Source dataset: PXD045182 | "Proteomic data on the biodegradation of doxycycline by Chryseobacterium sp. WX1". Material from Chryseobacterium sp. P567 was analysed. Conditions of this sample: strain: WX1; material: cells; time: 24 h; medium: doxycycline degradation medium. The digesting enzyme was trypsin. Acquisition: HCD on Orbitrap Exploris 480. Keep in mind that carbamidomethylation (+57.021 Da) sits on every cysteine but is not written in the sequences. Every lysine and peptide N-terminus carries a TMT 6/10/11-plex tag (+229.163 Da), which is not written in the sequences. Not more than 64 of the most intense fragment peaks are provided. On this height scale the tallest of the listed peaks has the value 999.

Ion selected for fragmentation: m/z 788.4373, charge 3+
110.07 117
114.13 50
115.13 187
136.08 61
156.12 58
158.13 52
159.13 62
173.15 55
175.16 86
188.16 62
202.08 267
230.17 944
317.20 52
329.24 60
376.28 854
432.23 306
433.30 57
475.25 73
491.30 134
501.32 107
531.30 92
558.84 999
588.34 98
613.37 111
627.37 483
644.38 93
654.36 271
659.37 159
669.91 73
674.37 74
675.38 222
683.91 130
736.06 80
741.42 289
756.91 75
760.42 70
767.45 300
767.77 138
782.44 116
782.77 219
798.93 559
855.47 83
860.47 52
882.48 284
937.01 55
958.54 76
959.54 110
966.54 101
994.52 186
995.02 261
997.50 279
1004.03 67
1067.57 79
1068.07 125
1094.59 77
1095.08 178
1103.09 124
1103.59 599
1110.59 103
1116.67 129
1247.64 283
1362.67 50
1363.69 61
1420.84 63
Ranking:
1) SDVLKDHIDDIYDK (prob. 0.99)
Modified residues: only the fixed ones | Elemental formula: C97[13C]12H174N21[15N]3O33 | Calculated monoisotopic mass: 2362.2989 Da | Error: -3.7 ppm | Neutral mass: 2362.290 Da
Annotation: b6(2+) at 558.84; intact tag at 230.17; y1 at 376.28; b10(2+) at 798.93; b7(2+) at 627.37; b2 at 432.23; y4 at 767.45; b9(2+) at 741.42; y5 at 882.48; y8 at 1247.64; y6 at 997.50; y3 at 654.36; b13(2+) iso1 at 995.02; parent-NH3(3+) at 782.77; b13(2+) at 994.52; y2 at 491.30; b8(2+) at 683.91; b6 at 1116.67; imm H at 110.07; parent-H2O(3+) at 782.44; b5(2+) at 501.32; y7 at 1110.59; y12(2+) at 966.54; b4 at 644.38; b3 at 531.30; b11(2+) at 855.47; imm Y at 136.08; b12(2+) at 937.01; b1 at 317.20; y10(2+) at 860.47; y9 at 1362.67